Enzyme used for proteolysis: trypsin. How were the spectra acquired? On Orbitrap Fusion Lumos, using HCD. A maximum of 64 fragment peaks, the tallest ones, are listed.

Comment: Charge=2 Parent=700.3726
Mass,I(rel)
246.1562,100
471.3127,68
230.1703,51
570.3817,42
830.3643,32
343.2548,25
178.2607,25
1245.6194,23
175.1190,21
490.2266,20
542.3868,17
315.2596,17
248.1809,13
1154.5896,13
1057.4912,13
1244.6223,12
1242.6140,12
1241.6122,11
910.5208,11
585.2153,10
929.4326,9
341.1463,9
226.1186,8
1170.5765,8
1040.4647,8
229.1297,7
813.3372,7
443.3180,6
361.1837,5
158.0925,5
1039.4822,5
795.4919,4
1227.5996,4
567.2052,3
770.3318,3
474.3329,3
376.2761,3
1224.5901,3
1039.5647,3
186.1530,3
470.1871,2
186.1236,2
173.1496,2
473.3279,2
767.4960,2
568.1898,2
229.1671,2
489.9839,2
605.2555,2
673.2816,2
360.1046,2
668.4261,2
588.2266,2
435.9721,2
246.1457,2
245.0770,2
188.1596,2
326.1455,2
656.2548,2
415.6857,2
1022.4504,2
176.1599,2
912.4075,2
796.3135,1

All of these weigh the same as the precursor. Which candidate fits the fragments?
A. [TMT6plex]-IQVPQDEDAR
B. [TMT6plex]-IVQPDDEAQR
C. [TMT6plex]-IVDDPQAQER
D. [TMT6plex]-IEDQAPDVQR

Option A. The number of matched b and y ions is 16 for A, 6 for B, 3 for C and 3 for D.

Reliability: high, 99%
Fragment annotation:
y2	246.1562
b2	471.3127
tag ion	230.1703
b3	570.3817
y7	830.3643
b1	343.2548
y1	175.1190
y4	490.2266
a3	542.3868
a1	315.2596
b8	1154.5896
y9	1057.4912
b6	910.5208
internal-PQDED	585.2153
y8	929.4326
internal-PQD	341.1463
internal-PQ	226.1186
y9-NH3	1040.4647
y2-NH3	229.1297
y7-NH3	813.3372
a2	443.3180
y3	361.1837
y1-NH3	158.0925
y9-H2O	1039.4822
b5	795.4919
b7	1039.5647
internal-PQDE	470.1871
a5	767.4960
y5	605.2555
internal-DED	360.1046
y5-NH3	588.2266
internal-DE	245.0770
internal-PQDEDA	656.2548
y7^2+	415.6857
y8-NH3	912.4075